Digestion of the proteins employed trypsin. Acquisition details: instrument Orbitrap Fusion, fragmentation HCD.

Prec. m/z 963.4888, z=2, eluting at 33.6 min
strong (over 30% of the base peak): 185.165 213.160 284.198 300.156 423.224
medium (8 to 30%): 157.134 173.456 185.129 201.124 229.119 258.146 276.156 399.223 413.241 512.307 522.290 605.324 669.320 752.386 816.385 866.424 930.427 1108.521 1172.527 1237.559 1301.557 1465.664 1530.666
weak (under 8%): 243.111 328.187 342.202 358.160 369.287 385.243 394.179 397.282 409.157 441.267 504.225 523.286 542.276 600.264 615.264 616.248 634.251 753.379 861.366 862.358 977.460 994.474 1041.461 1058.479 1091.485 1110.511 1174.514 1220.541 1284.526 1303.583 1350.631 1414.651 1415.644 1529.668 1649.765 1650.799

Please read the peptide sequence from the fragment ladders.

Given a precursor m/z of 963.4888 and a charge of 2+, the neutral mass equals 1924.963 Da.

The y ladder begins at 19.018 (water plus a proton) and is read from the C-terminus:
y2 276.156: +257.138 = possibly E + K, or R + T
y3 423.224: +147.068 = F
y4 522.290: +99.066 = V
y5 669.320: +147.030 = M(+15.99)
y6 816.385: +147.065 = F
y7 930.427: +114.042 = N
y8 1058.479: +128.052 = Q
y9 1172.527: +114.048 = N
y10 1301.557: +129.030 = E
y11 1414.651: +113.094 = L/I
y12 1529.668: +115.017 = D
Whole peptide (MH+) minus the last y ion: 396.30 = a gap of unknown composition

b fragments, read from the N-terminus, starting with one proton (1.007):
b2 213.160: +212.153 = possibly L/I + V
b3 284.198: +71.038 = A
b4 397.282: +113.084 = L/I
b5 512.307: +115.025 = D
b? 1650.799: +1138.492 = a gap of unknown composition
What remains between the final b ion and the whole peptide (MH+, less water)? 257.16 = possibly R + T

Putting the steps together: <gap 212.153>ALDLENQNFM(ox)VF<gap 257.138>. This is not a full sequence. L = Leu or Ile.

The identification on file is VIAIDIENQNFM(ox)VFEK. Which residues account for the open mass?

212.153 Da is VI, whose residues add up to 212.152.
257.138 Da is EK, whose residues add up to 257.138.
Peptide mass: 1924.960 Da (calculated).

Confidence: 99%
Annotation: a2+ 185.165 | b2+ 213.160 | y2-H2O+ 258.146 | y2+ 276.156 | b3+ 284.198 | b4+ 397.282 | y3+ 423.224 | b5+ 512.307 | y4+ 522.290 | y5-CH4SO+ 605.324 | y5+ 669.320 | y6-CH4SO+ 752.386 | y6+ 816.385 | y7+ 930.427 | y8-NH3+ 1041.461 | y8+ 1058.479 | y9+ 1172.527 | y10-NH3+ 1284.526 | y10+ 1301.557 | y11+ 1414.651 | y11+ 13C 1415.644 | y12+ 1529.668 | y12+ 13C 1530.666 | b14+ 1650.799